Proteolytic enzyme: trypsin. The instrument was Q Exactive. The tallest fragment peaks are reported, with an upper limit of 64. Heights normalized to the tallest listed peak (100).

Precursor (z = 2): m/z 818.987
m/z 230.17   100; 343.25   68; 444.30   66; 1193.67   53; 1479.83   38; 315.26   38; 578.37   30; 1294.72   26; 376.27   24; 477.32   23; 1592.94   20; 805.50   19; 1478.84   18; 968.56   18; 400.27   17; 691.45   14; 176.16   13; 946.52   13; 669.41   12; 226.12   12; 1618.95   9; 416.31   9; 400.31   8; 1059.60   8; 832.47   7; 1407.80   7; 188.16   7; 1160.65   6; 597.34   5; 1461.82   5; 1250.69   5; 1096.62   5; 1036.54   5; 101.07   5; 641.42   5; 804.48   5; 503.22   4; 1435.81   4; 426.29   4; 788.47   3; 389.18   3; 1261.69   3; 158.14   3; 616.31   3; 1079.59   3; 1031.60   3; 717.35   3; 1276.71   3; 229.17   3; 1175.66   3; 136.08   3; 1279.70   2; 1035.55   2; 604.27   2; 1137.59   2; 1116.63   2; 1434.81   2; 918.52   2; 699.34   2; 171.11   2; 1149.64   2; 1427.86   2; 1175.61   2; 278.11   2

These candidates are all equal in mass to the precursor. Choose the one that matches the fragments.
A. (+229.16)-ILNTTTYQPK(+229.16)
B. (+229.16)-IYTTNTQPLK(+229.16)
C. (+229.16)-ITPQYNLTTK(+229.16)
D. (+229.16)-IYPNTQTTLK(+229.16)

Choice C ((+229.16)-ITPQYNLTTK(+229.16)). Matched fragment ions of the b and y series: 4 for A, 4 for B, 18 for C and 6 for D.

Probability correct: 99%
What each peak is: 101.07 [Q immonium]; 136.08 [Y immonium]; 226.12 [PQ internal]; 230.17 [intact tag]; 278.11 [YN internal]; 315.26 [a1]; 343.25 [b1]; 376.27 [y1]; 389.18 [PQY internal]; 416.31 [a2]; 426.29 [b2-H2O]; 444.30 [b2]; 477.32 [y2]; 503.22 [PQYN internal]; 578.37 [y3]; 597.34 [y8(2+)]; 616.31 [PQYNL internal]; 641.42 [a4]; 669.41 [b4]; 691.45 [y4]; 717.35 [PQYNLT internal]; 788.47 [y5-NH3]; 804.48 [a5]; 805.50 [y5]; 832.47 [b5]; 918.52 [a6]; 946.52 [b6]; 968.56 [y6]; 1031.60 [a7]; 1059.60 [b7]; 1079.59 [y7-NH3]; 1096.62 [y7]; 1160.65 [b8]; 1175.66 [y8-H2O]; 1193.67 [y8]; 1261.69 [b9]; 1276.71 [y9-H2O]; 1294.72 [y9]